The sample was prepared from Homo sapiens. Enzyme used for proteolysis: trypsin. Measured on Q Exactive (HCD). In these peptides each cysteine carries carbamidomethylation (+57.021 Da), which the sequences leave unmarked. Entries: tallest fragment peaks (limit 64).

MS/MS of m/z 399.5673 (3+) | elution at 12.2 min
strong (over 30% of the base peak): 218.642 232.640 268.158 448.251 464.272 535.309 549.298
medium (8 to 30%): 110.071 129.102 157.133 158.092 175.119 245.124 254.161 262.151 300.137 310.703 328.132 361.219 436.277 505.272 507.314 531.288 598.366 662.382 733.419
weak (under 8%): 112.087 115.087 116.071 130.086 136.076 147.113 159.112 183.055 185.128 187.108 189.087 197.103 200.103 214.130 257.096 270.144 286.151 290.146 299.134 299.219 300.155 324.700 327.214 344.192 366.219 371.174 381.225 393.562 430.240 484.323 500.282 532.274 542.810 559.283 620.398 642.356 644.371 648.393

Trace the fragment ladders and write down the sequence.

Neutral precursor mass: 1195.680 Da, from m/z 399.5673 at charge 3+.

y ladder, read from the C-terminal end, beginning with water plus a proton (19.018):
y1 175.119: +156.101 = R
y2 262.151: +87.032 = S
y3 361.219: +99.068 = V
y4 448.251: +87.032 = S
y5 549.298: +101.047 = T
y6 662.382: +113.084 = L/I
y7 733.419: +71.037 = A
From the end of the y ladder to the whole peptide (MH+): 463.27 = residues left unassigned

The b ions, taken from the N-terminus, build up from a proton (1.007):
b2 214.130: +213.123 = tentatively G + R, or N + V, order unknown
b3 327.214: +113.084 = L/I
b4 464.272: +137.058 = H
b5 535.309: +71.037 = A
b6 648.393: +113.084 = L/I

So far the sequence reads <gap 213.123>LHALTSVSR, with masses in place of the unread parts. Any L could be I.

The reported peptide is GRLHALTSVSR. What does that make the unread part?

- GR: calculated 213.123, observed 213.123
Total: 1195.679 Da calculated, 1195.680 Da from the precursor.

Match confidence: near certain, 99%
Marked peaks: 549.298 y5 | 464.272 b4 | 232.640 b4 2+ | 535.309 b5 | 448.251 y4 | 268.158 b5 2+ | 662.382 y6 | 175.119 y1 | 507.314 a5 | 245.124 y2-NH3 | 110.071 Imm-H | 436.277 a4 | 361.219 y3 | 157.133 int AL-CO | 262.151 y2 | 158.092 y1-NH3 | 531.288 y5-H2O | 733.419 y7 | 214.130 b2 | 187.108 int SV | 324.700 b6 2+ | 620.398 a6 | 185.128 int AL | 644.371 y6-H2O | 393.562 prec-H2O 3+ | 366.219 b7-H2O 2+ | 648.393 b6 | 197.103 b2-NH3 | 159.112 int SV-CO | 112.087 Imm-R-NH3 | 327.214 b3 | 430.240 y4-H2O | 344.192 y3-NH3 | 532.274 y5-NH3 | 189.087 int TS | 299.219 a3